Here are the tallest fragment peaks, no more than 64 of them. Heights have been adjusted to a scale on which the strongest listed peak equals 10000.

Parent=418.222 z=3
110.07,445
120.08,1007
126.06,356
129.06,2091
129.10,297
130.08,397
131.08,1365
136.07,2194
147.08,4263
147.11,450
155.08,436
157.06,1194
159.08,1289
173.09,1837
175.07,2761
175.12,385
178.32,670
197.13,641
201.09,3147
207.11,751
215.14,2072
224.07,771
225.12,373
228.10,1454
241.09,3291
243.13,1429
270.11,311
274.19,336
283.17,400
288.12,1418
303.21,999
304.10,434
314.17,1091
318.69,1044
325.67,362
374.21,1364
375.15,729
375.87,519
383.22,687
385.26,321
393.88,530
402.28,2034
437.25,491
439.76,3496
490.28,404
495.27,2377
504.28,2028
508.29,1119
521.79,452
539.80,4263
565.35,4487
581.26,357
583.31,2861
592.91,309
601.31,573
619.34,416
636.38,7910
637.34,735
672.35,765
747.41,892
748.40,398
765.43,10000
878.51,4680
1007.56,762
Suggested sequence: SSAEIEAYVRK
Estimated probability: 99%
Runners-up: nothing close
PTMs: none | Explained intensity: 81% | Bonds covered: 10 of 10 | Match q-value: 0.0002 | Order not shown by the fragments: none
Fragment matches: y(1)-H2O 129.10, y(1)-NH3 130.08, internal SA-CO 131.08, imm. Y 136.07, a(2) 147.08, y(1) 147.11, b(2)-H2O 157.06, internal SA 159.08, internal AE-CO 173.09, b(2) 175.07, internal AE 201.09, internal EI-CO 215.14, internal EI-H2O 225.12, b(3)-H2O 228.10, internal EI 243.13, internal SAE-H2O 270.11, y(4) 2+ 283.17, internal SAE 288.12, y(2) 303.21, internal AEI 314.17, y(5) 2+ 318.69, y(6)-H2O 2+ 374.21, b(4) 375.15, y(6) 2+ 383.22, y(3)-NH3 385.26, y(3) 402.28, y(7) 2+ 439.76, internal AYVR 490.28, y(8)-H2O 2+ 495.27, y(8) 2+ 504.28, y(9) 2+ 539.80, y(4) 565.35, y(10) 2+ 583.31, y(5) 636.38, y(6)-H2O 747.41, y(6)-NH3 748.40, y(6) 765.43, y(7) 878.51, y(8) 1007.56

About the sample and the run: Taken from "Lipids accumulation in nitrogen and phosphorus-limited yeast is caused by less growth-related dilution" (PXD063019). Species in the dataset: Yarrowia lipolytica and Rhodotorula toruloides. Recorded for this sample: strain: IFO0880; material: cells; method: label-free data-dependent acquisition, Orbitrap Fusion Lumos. For digestion, trypsin was used. Fragmented using HCD.